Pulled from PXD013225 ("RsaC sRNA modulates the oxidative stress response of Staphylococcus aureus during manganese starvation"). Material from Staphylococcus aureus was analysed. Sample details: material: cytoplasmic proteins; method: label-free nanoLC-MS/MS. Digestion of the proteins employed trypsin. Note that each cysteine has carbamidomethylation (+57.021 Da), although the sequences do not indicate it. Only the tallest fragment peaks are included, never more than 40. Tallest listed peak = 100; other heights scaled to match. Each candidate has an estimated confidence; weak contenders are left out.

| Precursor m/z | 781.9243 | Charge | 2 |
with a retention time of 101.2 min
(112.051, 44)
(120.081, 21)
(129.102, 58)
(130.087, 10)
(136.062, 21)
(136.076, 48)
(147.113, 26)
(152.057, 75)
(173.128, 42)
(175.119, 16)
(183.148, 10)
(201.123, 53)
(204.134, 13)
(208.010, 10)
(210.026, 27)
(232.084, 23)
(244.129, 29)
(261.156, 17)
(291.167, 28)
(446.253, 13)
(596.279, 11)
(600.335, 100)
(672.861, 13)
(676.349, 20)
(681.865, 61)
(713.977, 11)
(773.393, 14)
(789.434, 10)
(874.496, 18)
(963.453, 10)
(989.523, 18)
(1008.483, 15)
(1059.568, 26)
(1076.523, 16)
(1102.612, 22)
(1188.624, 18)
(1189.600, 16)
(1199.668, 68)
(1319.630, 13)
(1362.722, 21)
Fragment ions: 175.119 y1 +R, 874.496 y7, 989.523 y8 +D, 1102.612 y9 +L, 1199.668 y10 +P, 600.335 y10++, 1362.722 y11 +Y, 681.865 y11++, 201.123 b2 +TV, 672.861 y11-H2O++, 173.128 a2, 244.129 int DK, 136.076 imm(Y)
Sequence: TVYPLDKETIIDR
Reliability: very strong, 99%
Calculated monoisotopic mass: 1561.8352 Da
Mass error: -0.7 ppm
Matched intensity: 47%
Bonds covered: 6 of 12
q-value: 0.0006
Neutral mass: 1561.834 Da
Stretches of unproven order: T1-V2, K7-D12